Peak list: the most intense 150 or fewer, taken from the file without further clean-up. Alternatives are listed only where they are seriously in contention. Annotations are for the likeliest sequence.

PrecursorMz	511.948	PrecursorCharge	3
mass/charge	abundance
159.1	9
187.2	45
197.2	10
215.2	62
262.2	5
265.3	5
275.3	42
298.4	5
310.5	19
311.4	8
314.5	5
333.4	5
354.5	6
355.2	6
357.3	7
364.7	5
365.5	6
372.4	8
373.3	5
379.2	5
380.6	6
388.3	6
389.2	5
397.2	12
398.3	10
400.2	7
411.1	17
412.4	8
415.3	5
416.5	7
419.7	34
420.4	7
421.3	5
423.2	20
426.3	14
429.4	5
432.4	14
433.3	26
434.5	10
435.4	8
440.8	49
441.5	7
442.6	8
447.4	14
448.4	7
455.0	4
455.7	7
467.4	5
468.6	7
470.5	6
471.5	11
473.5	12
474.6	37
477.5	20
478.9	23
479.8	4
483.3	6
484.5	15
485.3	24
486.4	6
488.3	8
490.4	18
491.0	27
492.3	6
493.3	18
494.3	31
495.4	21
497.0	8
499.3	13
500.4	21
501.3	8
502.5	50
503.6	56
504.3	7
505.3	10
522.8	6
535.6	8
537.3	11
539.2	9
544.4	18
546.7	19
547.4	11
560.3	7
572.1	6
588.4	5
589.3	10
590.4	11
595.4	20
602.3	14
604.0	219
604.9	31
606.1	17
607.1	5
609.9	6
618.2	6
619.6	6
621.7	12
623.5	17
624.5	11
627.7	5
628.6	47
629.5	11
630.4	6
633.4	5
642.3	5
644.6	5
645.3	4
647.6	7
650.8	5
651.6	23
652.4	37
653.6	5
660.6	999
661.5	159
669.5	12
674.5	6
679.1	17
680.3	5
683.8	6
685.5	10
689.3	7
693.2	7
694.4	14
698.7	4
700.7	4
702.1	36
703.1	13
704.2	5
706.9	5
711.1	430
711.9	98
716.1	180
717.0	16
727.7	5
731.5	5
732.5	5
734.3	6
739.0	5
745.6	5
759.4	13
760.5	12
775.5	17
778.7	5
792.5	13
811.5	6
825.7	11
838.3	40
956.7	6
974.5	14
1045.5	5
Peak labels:
- y13(2+), 660.6
- y14(2+), 711.1
- y12(2+), 604.0
- b2, 215.2
- y13(3+), 440.8
- a2, 187.2
- y2, 275.3
- y14(3+), 474.6
- b10-H2O(2+), 478.9
Interpretation: ITINM[Oxidation]GLGSALGDKK
Confidence: 0.99
Close rivals: none found
Modified residues: oxidation on M5
Elemental formula: C65H116N18O22S
Monoisotopic mass: 1532.8232 Da
Intensity explained: 49%
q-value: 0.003
Observed mass: 1532.822 Da

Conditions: Species listed for the study: Bathymodiolus thermophilus and Bathymodiolus azoricus. Sample conditions: material: gill tissue. Peptides were generated by digestion with trypsin. Low-resolution MS/MS; allow 0.5 m/z on fragment masses.